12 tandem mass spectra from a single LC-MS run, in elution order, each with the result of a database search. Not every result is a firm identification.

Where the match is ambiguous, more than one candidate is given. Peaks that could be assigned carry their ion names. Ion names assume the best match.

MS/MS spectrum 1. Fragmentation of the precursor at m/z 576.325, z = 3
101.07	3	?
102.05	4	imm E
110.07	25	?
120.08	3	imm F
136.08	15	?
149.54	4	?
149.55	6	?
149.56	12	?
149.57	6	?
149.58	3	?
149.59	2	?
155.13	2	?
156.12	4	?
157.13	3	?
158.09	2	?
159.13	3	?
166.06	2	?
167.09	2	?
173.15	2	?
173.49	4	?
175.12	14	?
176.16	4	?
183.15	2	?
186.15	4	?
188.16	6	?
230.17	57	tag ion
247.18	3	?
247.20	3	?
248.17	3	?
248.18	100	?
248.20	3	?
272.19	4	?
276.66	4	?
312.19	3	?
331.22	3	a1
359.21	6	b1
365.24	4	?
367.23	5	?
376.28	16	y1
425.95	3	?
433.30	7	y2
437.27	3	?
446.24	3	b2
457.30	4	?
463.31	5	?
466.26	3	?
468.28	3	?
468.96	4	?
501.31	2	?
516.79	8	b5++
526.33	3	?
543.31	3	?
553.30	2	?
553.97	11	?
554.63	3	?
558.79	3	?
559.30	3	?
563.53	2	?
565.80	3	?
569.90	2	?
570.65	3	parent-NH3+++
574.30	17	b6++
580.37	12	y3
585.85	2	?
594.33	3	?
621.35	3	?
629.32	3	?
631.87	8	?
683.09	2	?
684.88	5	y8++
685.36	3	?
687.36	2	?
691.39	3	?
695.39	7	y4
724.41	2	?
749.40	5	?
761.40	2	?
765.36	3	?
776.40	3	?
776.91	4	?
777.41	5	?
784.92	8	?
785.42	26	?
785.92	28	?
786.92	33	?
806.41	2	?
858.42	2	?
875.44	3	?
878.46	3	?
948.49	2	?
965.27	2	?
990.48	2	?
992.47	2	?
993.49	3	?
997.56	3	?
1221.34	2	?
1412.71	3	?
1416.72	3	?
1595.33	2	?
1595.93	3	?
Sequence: (+229.16)-ESNK(+229.16)DDFGK(+229.16)
Conf.: 90%
Competing matches: none close
Chemical formula: C67[13C]12H126N15[15N]3O24 | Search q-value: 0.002

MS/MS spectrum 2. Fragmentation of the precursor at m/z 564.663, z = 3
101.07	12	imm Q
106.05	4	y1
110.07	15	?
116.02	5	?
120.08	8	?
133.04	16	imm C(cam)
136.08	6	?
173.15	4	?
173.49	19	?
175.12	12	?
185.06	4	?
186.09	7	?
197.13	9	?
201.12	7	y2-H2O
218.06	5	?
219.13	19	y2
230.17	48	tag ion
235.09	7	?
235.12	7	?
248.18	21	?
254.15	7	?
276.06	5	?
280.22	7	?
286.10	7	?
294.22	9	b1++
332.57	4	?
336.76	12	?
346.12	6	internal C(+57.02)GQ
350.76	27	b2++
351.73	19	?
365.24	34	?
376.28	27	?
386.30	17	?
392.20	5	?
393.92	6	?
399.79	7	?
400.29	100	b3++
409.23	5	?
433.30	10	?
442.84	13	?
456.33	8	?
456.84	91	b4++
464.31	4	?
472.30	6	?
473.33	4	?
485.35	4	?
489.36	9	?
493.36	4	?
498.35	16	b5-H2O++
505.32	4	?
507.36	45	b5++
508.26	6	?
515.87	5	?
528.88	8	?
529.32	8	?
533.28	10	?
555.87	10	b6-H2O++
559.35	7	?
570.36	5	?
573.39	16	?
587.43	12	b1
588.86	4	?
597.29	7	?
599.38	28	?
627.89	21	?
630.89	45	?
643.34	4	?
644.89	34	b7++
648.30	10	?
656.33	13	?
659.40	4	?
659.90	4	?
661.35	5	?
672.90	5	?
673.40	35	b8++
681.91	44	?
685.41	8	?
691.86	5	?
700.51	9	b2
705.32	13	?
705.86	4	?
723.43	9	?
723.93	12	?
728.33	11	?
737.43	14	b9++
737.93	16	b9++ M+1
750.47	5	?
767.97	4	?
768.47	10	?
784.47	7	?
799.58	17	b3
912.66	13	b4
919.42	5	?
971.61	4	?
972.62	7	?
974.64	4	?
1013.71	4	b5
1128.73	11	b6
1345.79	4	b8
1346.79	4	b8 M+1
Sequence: (+229.16)-K(+229.16)IVITDC(+57.02)GQLS
Conf.: 99%
Competing matches: none close
Chemical formula: C68[13C]8H132N16[15N]2O22S | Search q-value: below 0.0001 | Protein match: Peptidyl-prolyl cis-trans isomerase (PPIF, F1S2E3)

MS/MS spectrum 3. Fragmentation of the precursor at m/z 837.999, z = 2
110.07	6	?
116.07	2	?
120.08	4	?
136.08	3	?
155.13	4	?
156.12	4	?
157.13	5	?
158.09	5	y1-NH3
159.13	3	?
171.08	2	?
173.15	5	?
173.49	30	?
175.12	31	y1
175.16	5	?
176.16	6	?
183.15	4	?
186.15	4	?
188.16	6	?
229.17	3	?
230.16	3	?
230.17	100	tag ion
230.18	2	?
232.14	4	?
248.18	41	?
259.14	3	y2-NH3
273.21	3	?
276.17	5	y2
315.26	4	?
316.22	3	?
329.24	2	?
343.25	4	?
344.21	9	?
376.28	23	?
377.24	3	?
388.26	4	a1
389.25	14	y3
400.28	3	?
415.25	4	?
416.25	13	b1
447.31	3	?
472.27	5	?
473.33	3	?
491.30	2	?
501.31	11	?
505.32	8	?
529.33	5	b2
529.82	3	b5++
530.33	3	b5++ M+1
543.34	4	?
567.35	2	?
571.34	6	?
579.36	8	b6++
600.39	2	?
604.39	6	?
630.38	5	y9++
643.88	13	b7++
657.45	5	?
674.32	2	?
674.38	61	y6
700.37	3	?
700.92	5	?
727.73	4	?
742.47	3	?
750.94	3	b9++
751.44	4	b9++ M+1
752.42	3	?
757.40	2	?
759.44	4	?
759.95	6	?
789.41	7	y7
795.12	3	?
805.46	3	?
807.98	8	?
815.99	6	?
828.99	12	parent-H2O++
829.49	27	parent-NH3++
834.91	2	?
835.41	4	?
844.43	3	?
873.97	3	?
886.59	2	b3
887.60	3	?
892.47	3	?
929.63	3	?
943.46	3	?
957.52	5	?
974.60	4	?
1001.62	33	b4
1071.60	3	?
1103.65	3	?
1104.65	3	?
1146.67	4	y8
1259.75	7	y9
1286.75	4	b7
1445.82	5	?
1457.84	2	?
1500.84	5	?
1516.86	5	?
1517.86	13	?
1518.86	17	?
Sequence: (+229.16)-WLK(+229.16)DGVELTR
Conf.: 99%
Competing matches: none close
Chemical formula: C71[13C]8H129N17[15N]2O20 | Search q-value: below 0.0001

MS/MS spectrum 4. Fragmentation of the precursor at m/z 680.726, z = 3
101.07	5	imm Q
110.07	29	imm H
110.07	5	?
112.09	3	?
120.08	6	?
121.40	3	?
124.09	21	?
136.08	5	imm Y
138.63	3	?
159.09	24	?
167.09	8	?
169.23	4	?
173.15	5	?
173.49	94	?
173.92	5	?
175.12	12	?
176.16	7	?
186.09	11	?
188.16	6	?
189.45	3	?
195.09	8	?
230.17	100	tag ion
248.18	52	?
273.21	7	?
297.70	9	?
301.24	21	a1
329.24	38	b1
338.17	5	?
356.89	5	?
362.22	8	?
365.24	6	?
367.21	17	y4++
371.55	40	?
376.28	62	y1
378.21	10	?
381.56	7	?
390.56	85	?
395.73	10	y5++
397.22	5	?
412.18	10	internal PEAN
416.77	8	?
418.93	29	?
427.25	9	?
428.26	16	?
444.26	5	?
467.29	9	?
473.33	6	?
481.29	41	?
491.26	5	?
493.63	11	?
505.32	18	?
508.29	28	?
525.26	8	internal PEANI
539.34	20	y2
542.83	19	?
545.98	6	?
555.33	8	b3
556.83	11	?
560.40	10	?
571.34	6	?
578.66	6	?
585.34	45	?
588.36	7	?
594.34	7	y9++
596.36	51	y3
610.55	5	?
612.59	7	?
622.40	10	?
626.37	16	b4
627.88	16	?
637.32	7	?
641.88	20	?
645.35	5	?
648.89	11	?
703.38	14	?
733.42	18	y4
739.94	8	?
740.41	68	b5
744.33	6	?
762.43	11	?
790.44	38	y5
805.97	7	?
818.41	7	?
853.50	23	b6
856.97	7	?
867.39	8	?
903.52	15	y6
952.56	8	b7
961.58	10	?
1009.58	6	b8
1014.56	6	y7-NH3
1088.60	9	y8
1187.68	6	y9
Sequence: (+229.16)-VPEANIVGQIGHGYK(+229.16)
Conf.: 99%
Competing matches: none close
Chemical formula: C87[13C]8H152N22[15N]2O25 | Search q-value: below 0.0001

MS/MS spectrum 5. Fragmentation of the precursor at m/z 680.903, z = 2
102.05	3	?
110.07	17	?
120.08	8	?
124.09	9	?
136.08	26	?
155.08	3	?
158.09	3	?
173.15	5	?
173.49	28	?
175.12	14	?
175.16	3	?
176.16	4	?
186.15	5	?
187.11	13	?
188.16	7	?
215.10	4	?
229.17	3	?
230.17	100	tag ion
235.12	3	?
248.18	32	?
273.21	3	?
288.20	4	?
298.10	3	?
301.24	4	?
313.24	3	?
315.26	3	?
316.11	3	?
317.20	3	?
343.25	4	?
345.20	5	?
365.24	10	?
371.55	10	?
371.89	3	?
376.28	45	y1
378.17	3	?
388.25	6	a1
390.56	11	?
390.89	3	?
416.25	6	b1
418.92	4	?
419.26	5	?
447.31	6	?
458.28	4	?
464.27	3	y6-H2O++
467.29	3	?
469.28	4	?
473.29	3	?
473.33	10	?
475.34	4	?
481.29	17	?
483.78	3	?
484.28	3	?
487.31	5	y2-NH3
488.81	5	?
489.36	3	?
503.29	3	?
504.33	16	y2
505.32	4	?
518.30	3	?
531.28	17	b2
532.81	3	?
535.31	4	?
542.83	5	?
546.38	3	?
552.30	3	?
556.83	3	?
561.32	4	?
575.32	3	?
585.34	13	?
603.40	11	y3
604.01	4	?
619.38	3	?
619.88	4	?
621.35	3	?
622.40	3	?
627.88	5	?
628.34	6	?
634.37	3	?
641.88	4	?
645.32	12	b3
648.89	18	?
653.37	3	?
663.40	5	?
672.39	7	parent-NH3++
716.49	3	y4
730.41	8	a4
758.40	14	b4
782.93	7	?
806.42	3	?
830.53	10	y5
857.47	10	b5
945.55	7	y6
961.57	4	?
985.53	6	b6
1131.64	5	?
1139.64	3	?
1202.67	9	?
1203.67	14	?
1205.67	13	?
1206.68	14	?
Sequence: (+229.16)-WDNLVQK(+229.16)
Conf.: 99%
Competing matches: none close
Chemical formula: C57[13C]8H103N13[15N]2O16 | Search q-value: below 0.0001

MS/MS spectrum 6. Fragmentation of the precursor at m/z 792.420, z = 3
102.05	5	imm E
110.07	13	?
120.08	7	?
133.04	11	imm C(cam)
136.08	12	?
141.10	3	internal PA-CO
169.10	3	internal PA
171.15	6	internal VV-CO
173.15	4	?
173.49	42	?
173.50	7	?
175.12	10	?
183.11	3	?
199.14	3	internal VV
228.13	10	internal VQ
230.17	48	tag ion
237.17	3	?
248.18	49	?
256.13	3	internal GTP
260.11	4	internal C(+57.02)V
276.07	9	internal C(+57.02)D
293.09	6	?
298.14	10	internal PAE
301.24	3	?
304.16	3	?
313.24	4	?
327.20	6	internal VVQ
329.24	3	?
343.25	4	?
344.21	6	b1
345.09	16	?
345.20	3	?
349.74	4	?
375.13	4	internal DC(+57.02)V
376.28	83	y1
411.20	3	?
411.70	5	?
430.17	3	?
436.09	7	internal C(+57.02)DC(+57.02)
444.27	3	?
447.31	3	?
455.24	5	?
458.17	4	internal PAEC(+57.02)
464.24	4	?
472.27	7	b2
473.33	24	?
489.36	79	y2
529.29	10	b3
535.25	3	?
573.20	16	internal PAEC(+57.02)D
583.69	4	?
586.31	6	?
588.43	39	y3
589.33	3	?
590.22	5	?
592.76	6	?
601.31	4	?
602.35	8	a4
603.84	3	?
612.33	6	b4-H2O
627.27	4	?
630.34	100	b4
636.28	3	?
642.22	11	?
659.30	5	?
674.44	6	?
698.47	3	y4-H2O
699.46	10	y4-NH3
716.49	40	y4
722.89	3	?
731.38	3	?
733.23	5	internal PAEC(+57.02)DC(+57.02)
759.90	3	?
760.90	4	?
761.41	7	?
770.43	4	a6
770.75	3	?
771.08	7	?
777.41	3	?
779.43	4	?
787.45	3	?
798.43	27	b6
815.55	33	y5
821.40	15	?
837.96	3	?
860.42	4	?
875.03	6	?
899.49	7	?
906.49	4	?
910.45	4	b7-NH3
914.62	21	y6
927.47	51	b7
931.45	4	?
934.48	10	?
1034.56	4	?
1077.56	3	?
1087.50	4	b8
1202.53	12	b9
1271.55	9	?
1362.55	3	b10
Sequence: (+229.16)-NQGTPAEC(+57.02)DC(+57.02)VVVQVLK(+229.16)
Conf.: 99%
Competing matches: none close
Chemical formula: C95[13C]8H173N25[15N]2O32S2 | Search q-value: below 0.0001

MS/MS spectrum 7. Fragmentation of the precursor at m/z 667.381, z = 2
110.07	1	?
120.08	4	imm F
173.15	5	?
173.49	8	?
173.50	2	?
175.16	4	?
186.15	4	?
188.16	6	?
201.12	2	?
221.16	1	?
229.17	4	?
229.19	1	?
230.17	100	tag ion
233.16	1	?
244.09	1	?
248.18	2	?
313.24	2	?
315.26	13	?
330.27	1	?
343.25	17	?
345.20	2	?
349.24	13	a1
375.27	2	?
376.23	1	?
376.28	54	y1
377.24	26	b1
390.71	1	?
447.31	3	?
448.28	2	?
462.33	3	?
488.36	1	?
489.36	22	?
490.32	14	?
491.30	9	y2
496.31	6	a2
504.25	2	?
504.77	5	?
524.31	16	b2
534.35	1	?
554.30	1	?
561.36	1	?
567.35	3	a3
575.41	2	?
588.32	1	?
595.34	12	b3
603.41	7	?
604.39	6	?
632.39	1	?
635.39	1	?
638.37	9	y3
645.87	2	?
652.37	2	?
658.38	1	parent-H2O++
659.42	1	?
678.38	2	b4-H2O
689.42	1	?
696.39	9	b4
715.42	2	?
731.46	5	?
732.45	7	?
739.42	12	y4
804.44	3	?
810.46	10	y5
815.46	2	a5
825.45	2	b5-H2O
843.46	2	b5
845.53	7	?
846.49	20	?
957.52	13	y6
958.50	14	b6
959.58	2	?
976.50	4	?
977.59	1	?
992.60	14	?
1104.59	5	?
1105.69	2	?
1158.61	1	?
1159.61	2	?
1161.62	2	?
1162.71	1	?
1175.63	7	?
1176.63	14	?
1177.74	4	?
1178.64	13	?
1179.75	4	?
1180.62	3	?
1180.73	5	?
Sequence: (+229.16)-FFATFDK(+229.16)
Conf.: 99%
Competing matches: none close
Chemical formula: C60[13C]8H98N10[15N]2O15 | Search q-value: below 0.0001

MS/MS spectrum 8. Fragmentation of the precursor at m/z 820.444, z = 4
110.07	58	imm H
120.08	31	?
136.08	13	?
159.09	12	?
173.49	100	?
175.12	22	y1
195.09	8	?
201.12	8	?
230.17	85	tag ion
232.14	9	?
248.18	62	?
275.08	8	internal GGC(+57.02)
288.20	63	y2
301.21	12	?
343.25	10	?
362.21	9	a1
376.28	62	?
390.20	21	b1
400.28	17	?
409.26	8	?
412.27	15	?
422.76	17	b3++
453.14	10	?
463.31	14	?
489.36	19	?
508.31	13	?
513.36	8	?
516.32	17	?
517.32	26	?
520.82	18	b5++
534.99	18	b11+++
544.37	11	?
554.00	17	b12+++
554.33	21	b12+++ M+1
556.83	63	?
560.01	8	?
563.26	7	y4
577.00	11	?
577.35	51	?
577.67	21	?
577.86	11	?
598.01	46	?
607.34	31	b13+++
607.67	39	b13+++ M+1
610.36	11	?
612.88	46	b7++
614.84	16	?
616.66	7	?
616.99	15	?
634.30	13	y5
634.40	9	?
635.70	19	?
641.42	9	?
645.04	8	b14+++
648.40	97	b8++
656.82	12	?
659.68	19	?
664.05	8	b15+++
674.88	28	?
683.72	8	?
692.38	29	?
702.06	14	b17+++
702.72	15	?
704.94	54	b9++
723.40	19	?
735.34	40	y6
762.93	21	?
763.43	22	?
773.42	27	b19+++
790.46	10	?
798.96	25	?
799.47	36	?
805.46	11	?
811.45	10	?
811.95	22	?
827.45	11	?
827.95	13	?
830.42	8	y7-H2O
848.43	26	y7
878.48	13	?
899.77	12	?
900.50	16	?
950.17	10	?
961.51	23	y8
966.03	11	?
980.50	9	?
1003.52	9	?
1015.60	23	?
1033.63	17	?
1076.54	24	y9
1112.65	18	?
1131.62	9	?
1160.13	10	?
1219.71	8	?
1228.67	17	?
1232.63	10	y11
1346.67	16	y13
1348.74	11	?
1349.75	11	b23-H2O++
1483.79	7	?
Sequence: (+229.16)-C(+57.02)PK(+229.16)PVIAAIHGGC(+57.02)IGGGVDLITAC(+57.02)DIR
Conf.: 99%
Competing matches: none close
Chemical formula: C136[13C]8H242N38[15N]2O40S3 | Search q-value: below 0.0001

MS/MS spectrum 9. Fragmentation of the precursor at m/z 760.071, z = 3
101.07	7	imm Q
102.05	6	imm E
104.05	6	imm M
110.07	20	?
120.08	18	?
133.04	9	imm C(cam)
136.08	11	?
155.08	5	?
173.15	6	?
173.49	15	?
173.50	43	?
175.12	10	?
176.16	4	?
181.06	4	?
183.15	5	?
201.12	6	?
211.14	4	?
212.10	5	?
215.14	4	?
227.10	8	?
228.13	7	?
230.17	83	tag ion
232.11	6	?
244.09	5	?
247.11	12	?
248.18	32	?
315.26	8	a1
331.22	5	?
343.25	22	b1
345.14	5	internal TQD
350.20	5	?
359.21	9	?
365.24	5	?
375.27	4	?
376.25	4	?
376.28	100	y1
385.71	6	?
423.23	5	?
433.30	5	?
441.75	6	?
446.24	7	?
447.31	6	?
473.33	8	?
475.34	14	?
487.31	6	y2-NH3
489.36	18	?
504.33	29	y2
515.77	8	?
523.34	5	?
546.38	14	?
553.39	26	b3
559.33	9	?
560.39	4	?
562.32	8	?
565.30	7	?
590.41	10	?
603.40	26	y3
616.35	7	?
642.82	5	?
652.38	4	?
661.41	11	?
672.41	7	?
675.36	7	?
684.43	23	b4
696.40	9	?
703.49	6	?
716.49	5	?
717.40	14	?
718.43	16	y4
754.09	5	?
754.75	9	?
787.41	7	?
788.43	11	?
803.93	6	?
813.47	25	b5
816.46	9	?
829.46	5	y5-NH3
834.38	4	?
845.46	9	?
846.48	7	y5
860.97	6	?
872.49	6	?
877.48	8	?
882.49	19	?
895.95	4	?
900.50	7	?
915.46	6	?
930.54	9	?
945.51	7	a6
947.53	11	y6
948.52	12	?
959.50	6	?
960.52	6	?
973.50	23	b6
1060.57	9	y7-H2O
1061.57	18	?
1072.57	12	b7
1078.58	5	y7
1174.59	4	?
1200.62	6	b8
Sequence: (+229.16)-LPLMEC(+57.02)VQMTQDVQK(+229.16)
Conf.: 99%
Competing matches: none close
Chemical formula: C92[13C]8H170N22[15N]2O29S3 | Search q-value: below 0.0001

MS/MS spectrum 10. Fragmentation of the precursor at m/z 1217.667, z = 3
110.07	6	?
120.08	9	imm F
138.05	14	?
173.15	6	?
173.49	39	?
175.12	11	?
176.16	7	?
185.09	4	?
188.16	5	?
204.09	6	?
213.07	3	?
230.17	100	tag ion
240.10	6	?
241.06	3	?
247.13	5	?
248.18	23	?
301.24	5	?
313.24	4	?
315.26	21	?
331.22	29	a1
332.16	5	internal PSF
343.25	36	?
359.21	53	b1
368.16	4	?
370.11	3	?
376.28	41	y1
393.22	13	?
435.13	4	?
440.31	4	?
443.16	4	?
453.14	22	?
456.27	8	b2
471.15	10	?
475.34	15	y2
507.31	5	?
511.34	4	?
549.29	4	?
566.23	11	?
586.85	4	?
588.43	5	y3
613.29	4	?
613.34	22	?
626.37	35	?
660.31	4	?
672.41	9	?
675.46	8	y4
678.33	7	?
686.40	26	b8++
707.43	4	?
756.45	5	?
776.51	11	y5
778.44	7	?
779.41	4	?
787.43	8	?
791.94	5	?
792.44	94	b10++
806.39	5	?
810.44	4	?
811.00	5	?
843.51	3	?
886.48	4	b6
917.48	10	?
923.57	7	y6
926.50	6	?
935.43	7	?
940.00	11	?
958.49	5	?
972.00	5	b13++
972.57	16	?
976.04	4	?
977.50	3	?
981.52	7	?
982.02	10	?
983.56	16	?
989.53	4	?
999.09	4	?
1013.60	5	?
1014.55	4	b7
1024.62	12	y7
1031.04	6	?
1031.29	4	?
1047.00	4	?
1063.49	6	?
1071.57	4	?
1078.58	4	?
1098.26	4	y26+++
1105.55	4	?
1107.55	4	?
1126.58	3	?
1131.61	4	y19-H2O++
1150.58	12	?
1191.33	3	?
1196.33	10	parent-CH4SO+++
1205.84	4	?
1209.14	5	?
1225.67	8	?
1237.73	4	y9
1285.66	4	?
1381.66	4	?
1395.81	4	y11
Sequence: (+229.16)-EPPSFVQK(+229.16)PDPM(+15.99)DVLTGTNVTFTSIVK(+229.16)
Conf.: 99%
Competing matches: none close
Chemical formula: C157[13C]12H271N34[15N]3O49S | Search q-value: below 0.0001 | Protein match: Titin (A0A480SN35)

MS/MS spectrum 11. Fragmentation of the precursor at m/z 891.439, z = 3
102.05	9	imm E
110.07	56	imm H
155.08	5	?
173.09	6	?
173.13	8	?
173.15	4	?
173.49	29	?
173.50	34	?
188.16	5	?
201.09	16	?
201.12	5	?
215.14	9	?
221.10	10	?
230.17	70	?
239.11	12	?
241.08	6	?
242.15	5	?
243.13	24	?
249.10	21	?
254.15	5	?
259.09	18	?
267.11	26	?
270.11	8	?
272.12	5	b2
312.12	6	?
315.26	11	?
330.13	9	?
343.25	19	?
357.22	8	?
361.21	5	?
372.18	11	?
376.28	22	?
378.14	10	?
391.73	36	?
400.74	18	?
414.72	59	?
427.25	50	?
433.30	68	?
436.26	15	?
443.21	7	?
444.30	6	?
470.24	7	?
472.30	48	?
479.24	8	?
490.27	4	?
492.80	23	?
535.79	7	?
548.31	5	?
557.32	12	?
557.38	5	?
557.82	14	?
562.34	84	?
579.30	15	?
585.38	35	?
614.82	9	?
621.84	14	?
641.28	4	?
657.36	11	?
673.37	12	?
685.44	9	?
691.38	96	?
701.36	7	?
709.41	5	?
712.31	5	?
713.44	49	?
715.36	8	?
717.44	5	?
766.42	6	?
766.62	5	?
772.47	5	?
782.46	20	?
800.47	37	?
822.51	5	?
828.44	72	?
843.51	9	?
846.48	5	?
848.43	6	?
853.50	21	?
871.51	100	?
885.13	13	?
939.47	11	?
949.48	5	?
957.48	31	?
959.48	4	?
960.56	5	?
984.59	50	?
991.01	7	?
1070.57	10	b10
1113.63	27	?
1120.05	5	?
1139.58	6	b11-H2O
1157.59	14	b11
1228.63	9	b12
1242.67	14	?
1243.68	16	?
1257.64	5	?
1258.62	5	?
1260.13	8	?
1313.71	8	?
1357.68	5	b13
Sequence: (+42.01)-TQLITGDSIVSAEAVWDHVTM(+15.99)ANR
Conf.: 45%
Competing matches: (+229.16)-VSAVHC(+57.02)QC(+57.02)SC(+57.02)FGHGAGRLQRR, 20%
Probable second peptide in the scan: (+229.16)-LELQSALEEAEASLEHEEGK(+229.16)/3 at m/z 890.80, with 376.28 [y1], 433.30 [y2], 472.30 [b2], 562.34 [y3], 585.38 [b3], 691.38 [y4], 713.44 [b4], 800.47 [b5], 828.44 [y5], 871.51 [b6], 957.48 [y6], 984.59 [b7], 1113.63 [b8], 1242.67 [b9], 1313.71 [b10]

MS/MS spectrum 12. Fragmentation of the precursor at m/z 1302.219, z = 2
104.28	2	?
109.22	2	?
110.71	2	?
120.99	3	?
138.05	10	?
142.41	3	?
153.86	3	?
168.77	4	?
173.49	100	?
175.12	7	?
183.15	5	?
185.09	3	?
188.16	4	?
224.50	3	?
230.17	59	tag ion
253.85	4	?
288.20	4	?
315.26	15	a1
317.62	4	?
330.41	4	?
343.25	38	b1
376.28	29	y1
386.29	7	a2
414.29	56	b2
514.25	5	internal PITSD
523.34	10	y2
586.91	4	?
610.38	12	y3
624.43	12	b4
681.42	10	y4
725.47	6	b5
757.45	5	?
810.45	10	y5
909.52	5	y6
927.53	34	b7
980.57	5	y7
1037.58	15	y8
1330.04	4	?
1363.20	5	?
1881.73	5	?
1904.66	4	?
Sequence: (+229.16)-LAPITSDPTEAAAVGAVEASFK(+229.16)
Conf.: 99%
Competing matches: none close
Chemical formula: C111[13C]8H193N25[15N]2O37 | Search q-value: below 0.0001 | Protein match: Pyruvate kinase (PKM, A0A0B8S031)

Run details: The sample was taken from Sus scrofa domesticus. Myocardial proteins were digested with trypsin on 30K filters and labelled with TMT10plex. Peptides were separated on a 50 cm C18 nano-column with a 300 min gradient and analysed on an Orbitrap Fusion by DDA with HCD fragmentation. Sample conditions: strain: Large White; material: myocardial tissue. Protein cleavage by trypsin. How were the spectra acquired? On Orbitrap Fusion, using HCD.